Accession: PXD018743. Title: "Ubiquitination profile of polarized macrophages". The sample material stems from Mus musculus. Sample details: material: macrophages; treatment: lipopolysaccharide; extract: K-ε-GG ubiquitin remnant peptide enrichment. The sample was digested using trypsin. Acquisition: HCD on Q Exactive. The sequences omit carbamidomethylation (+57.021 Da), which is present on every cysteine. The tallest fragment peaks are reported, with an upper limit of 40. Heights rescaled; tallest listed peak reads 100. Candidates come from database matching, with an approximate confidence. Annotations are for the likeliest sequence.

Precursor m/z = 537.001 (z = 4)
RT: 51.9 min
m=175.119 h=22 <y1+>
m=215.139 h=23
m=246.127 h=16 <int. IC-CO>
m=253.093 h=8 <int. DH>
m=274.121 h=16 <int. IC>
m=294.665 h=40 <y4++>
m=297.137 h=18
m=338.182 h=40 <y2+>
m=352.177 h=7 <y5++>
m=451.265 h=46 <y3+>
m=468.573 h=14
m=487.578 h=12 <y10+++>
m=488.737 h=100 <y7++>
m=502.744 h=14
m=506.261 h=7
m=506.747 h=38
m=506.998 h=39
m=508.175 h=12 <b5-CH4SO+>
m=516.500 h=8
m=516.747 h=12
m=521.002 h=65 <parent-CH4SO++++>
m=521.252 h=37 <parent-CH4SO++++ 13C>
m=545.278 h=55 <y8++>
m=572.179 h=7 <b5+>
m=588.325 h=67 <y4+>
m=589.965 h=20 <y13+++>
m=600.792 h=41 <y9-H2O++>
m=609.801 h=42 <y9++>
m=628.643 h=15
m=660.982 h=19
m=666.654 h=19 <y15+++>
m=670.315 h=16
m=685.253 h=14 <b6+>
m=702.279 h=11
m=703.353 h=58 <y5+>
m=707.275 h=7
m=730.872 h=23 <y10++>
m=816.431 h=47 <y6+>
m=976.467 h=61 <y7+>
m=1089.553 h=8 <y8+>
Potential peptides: {"M[+15.9949]DDHGLK[+114.0429]EICLDHLYR": 0.99}
Formula: C90H141N27O30S2; Monoisotopic mass: 2143.9779 Da; Cleavages seen: 13 of 15; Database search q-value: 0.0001; Species: Mus musculus; Neutral mass: 2143.975 Da; Order taken from the database: H4-G5